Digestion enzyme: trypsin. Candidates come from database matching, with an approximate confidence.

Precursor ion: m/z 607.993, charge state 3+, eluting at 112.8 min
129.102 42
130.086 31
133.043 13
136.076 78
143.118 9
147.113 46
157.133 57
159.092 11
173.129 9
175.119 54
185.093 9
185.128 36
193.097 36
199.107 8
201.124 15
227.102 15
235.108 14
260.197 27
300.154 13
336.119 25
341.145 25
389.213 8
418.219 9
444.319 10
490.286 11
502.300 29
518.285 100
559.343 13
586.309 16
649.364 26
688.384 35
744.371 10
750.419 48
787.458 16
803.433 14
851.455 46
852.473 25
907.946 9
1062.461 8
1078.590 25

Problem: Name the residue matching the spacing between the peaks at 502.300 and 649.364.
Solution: Spacing 147.064 -> phenylalanine (F), residue mass 147.068.

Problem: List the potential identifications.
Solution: (-17.03)-QRLHPENLTTFIVDR, probability 99%

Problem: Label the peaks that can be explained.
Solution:
518.285 b4
175.119 y1
750.419 y6
851.455 y7
502.300 y4
649.364 y5
1078.590 y9
341.145 internal PEN
490.286 a4
744.371 b6
389.213 y3